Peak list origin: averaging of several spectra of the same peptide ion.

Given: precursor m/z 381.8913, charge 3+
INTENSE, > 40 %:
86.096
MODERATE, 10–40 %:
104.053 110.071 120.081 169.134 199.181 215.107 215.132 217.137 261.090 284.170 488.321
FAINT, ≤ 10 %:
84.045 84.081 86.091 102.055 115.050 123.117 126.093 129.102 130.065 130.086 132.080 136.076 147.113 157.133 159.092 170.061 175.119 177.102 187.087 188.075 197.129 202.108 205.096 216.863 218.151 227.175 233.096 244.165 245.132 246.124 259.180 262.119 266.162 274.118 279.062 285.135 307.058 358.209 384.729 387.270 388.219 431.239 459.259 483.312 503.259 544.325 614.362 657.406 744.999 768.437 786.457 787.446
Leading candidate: LLMEIIFHK
How sure: 0.99
Modified residues: none
Calculated mass: 1142.6522 Da
Intensity explained: 67%
Source protein: HTH-type transcriptional regulator AcrR (acrR, P0ACS9)
Residues: 108-116
Species: Escherichia coli
Residues the ladder does not order: none
Annotated peaks: imm(E-H2O) = 84.05; imm(K-NH3) = 84.08; imm(L/I) = 86.10; imm(E) = 102.06; imm(M) = 104.05; imm(H) = 110.07; imm(F) = 120.08; y1-H2O = 129.10; y1-NH3 = 130.09; y1 = 147.11; a2 = 199.18; int LM-CO = 217.14; b2 = 227.18; int ME-CO = 233.10; int LM = 245.13; int ME = 261.09; y2-H2O = 266.16; y2 = 284.17; int FH = 285.14; b3 = 358.21; y6-H2O^2 = 384.73; y3 = 431.24; y7^2 = 459.26; y4 = 544.33; y5 = 657.41; y6-H2O = 768.44; y6 = 786.46

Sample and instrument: In terms of species, the sample is from Escherichia coli. MS/MS fragmentation: HCD.